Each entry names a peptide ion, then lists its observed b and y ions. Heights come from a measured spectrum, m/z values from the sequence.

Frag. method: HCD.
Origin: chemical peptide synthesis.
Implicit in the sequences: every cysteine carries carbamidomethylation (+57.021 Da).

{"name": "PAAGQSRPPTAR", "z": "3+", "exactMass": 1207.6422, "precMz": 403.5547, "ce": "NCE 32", "x": [169.097, 175.119, 240.134, 246.156, 271.158, 392.725, 444.257, 456.754, 485.265, 520.783, 541.309, 556.302], "y": [13, 16, 3, 1, 2, 2, 3, 2, 13, 62, 23, 100], "ann": ["b2", "y1", "b3", "y2", "y5^2", "y7^2", "y4", "y8^2", "y9^2", "y10^2", "y5", "y11^2"]}

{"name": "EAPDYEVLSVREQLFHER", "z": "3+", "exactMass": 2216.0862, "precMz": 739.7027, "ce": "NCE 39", "x": [175.119, 201.087, 304.162, 441.220, 557.791, 588.289, 607.325, 650.841, 701.373, 707.383, 756.918, 821.439, 829.432, 902.971, 958.474, 960.484, 1009.010], "y": [62, 8, 6, 8, 5, 11, 8, 28, 7, 57, 75, 56, 8, 100, 13, 72, 32], "ann": ["y1", "b2", "y2", "y3", "y8^2", "y4", "y9^2", "y10^2", "y5", "y11^2", "y12^2", "y13^2", "y6", "y14^2", "y7", "y15^2", "y16^2"]}

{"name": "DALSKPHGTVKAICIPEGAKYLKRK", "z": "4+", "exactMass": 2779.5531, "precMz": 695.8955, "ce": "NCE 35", "x": [147.113, 187.071, 300.155, 387.187, 418.279, 431.309, 454.235, 482.309, 544.393, 567.817, 595.356, 603.336, 651.898, 707.456, 731.914, 739.893, 756.100, 788.456, 796.435, 823.974, 827.809, 835.551, 865.504, 888.022, 963.610, 1006.532, 1016.590, 1189.705], "y": [34, 50, 36, 16, 12, 11, 10, 26, 22, 12, 100, 16, 14, 39, 21, 12, 26, 18, 12, 23, 11, 18, 13, 9, 20, 14, 12, 98], "ann": ["y1", "b2", "b3", "b4", "y6^2", "y3", "b9^2", "y8^2", "y4", "b11^2", "y10^2", "b12^2", "y11^2", "y5", "y12^2", "b14^2", "y20^3", "y13^2", "b15^2", "y14^2", "y22^3", "y6", "y23^3", "y15^2", "y8", "b10", "y18^2", "y10"]}

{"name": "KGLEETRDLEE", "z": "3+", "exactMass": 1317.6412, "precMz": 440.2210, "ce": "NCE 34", "x": [148.060, 186.124, 299.208, 407.725, 428.250, 465.238, 521.780, 557.293, 586.301, 762.363, 929.469, 1042.553], "y": [98, 5, 7, 4, 5, 100, 26, 3, 23, 1, 3, 1], "ann": ["y1", "b2", "b3", "b7^2", "b4", "b8^2", "b9^2", "b5", "b10^2", "y6", "b8", "b9"]}

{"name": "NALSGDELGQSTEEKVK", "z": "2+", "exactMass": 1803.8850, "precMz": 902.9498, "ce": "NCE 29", "x": [147.113, 186.087, 246.181, 299.171, 374.276, 386.203, 503.319, 558.252, 687.294, 710.352, 753.868, 800.378, 810.410, 820.441, 1005.521, 1118.605, 1247.648, 1362.675, 1419.696, 1506.728], "y": [21, 50, 12, 58, 12, 25, 8, 8, 17, 12, 46, 8, 50, 25, 67, 33, 17, 12, 21, 100], "ann": ["y1", "b2", "y2", "b3", "y3", "b4", "y4", "b6", "b7", "y13^2", "y14^2", "b8", "y15^2", "y7", "y9", "y10", "y11", "y12", "y13", "y14"]}

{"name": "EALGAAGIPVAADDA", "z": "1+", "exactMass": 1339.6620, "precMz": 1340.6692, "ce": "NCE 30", "x": [201.087, 205.082, 314.171, 320.109, 371.193, 391.146, 442.230, 462.183, 513.267, 561.251, 570.288, 658.304, 683.372, 771.388, 780.425, 828.410, 879.493], "y": [4, 1, 1, 4, 2, 1, 6, 14, 5, 2, 35, 100, 13, 4, 2, 2, 1], "ann": ["b2", "y2", "b3", "y3", "b4", "y4", "b5", "y5", "b6", "y6", "b7", "y7", "b8", "y8", "b9", "y9", "b10"]}

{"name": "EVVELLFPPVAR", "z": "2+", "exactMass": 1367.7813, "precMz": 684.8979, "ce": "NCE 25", "x": [175.119, 229.118, 246.156, 328.187, 442.277, 457.229, 539.330, 570.313, 683.397, 686.398, 799.482, 830.466, 912.567, 1041.609, 1140.678], "y": [3, 24, 3, 11, 3, 13, 100, 18, 20, 93, 55, 15, 26, 25, 8], "ann": ["y1", "b2", "y2", "b3", "y4", "b4", "y5", "b5", "b6", "y6", "y7", "b7", "y8", "y9", "y10"]}

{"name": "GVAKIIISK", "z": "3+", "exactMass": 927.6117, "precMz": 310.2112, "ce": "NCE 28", "x": [147.113, 157.097, 228.134, 234.145, 347.229, 351.250, 356.229, 386.768, 460.313, 469.313, 573.397, 582.397, 701.492], "y": [36, 21, 2, 100, 62, 13, 7, 17, 34, 29, 62, 5, 6], "ann": ["y1", "b2", "b3", "y2", "y3", "y6^2", "b4", "y7^2", "y4", "b5", "y5", "b6", "y6"]}